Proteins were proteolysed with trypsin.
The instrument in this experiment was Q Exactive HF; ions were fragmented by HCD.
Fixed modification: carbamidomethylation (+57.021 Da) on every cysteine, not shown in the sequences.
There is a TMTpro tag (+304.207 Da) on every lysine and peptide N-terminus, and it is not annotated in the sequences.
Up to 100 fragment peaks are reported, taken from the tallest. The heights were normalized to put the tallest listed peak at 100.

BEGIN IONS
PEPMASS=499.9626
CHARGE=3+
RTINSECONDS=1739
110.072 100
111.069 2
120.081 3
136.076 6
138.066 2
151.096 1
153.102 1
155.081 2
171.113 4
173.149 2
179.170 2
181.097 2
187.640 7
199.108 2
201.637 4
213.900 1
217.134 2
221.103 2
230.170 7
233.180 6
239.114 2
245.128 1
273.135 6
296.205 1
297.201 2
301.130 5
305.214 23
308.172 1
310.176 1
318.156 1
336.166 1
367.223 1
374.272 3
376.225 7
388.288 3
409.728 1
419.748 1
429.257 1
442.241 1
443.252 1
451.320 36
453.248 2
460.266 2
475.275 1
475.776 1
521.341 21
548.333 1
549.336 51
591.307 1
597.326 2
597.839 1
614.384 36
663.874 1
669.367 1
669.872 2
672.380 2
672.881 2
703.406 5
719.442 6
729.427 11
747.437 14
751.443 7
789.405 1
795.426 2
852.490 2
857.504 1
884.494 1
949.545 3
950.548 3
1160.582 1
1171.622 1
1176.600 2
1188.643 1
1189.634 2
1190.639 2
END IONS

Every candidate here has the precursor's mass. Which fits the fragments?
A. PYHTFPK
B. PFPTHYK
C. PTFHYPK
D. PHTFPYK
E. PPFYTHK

B, that is, PFPTHYK. How many b and y ions does each candidate match? 1 for A, 10 for B, 1 for C, 3 for D and 2 for E.

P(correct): 0.98
Explained peaks:
H immonium	110.07
b2	549.34
y2	614.38
y1	451.32
tag ion	305.21
a2	521.34
b4	747.44
b4-H2O	729.43
y3	751.44
y3++	376.23
a4	719.44
Y immonium	136.08
HY-CO internal	273.14
HY internal	301.13
PT-CO internal	171.11
F immonium	120.08
y5 isotope	950.55
a1	374.27
y5	949.55
y4	852.49
PT-H2O internal	181.10
TH internal	239.11
FP-CO internal	217.13
TH-H2O internal	221.10
PT internal	199.11
y5++ isotope	475.78
PTH-H2O internal	318.16
y5++	475.28
b5	884.49
FP internal	245.13
PTH internal	336.17